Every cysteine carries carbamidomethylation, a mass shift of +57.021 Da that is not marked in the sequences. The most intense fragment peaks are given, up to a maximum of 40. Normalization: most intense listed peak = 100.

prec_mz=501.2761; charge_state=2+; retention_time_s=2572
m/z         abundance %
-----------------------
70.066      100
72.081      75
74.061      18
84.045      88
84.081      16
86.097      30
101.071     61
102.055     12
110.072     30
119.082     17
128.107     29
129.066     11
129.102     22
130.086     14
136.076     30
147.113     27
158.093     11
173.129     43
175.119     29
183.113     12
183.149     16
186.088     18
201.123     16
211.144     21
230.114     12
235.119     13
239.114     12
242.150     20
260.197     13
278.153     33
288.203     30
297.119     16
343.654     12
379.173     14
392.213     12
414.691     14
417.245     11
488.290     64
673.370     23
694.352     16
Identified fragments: {"147.113": "y1 +K", "278.153": "y2 +M", "488.290": "y4 +PL", "673.370": "y6 +GQ", "201.123": "b2 +VT", "129.102": "y1-H2O", "130.086": "y1-NH3", "183.113": "b2-H2O", "173.129": "a2", "158.093": "QG-CO internal", "183.149": "PL-CO internal", "186.088": "QG internal", "211.144": "PL internal", "230.114": "TQ internal", "70.066": "imm P", "72.081": "imm V", "74.061": "imm T", "84.045": "imm Q-NH3", "84.081": "imm K-NH3", "86.097": "imm L/I", "101.071": "imm Q"}
Call: VTQGQPLMK - high, 99%
Mods: none
Calculated mass: 1000.5376 Da
Error: +0.1 ppm
Explained intensity: 68%
Cleavages seen: 5 of 8
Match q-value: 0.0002
Residues whose order the peaks leave open: V1-T2, G4-Q5, P6-L7

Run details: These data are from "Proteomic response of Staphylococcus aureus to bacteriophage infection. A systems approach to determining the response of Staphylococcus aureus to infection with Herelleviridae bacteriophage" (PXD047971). Sample origin: Staphylococcus aureus. The sample: strain: SA191REV (sequence type 239); material: cells; medium: LB. The protease used was trypsin. These spectra were measured on Q Exactive HF.